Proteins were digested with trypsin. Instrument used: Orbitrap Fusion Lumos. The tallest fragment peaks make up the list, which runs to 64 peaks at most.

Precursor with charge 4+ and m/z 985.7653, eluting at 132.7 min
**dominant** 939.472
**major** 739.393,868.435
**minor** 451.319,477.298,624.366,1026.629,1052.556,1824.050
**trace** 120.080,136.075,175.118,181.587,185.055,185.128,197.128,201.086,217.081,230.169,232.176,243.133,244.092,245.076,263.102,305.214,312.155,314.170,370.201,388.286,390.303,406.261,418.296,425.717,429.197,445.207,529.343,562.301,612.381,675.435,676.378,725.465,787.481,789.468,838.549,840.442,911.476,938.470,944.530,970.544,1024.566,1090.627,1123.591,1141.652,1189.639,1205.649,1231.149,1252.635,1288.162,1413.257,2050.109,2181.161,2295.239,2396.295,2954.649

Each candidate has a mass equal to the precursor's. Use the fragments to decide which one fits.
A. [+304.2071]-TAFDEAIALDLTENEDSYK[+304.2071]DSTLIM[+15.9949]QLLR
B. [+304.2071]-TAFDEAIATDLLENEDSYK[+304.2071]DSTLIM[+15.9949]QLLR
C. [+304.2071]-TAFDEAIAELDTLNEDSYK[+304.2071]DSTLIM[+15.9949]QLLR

Option: C; peptide: [+304.2071]-TAFDEAIAELDTLNEDSYK[+304.2071]DSTLIM[+15.9949]QLLR. Ion types: b and y; matched: 15 for A, 15 for B and 17 for C.

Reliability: 0.99
Matched peaks: [(120.080, "Imm-F"), (136.075, "Imm-Y"), (175.118, "y(1)"), (185.128, "int. AI"), (201.086, "int. EA"), (217.081, "int. DT"), (243.133, "int. EL"), (244.092, "int. NE"), (245.076, "int. DE"), (263.102, "int. FD"), (305.214, "whole tag"), (314.170, "int. EAI"), (406.261, "b(1)"), (429.197, "int. DEAI"), (477.298, "b(2)"), (529.343, "y(4)"), (612.381, "y(5)-CH4SO"), (624.366, "b(3)"), (676.378, "y(5)"), (725.465, "y(6)-CH4SO"), (739.393, "b(4)"), (789.468, "y(6)"), (838.549, "y(7)-CH4SO"), (840.442, "a(5)"), (868.435, "b(5)"), (911.476, "a(6)"), (939.472, "b(6)"), (944.530, "y(13) 2+"), (1024.566, "a(7)"), (1026.629, "y(9)-CH4SO"), (1052.556, "b(7)"), (1090.627, "y(9)"), (1123.591, "b(8)"), (1141.652, "y(10)-CH4SO"), (1205.649, "y(10)"), (1252.635, "b(9)"), (1288.162, "y(19) 2+"), (1824.050, "y(13)-CH4SO"), (2295.239, "y(17)-CH4SO"), (2396.295, "y(18)-CH4SO")]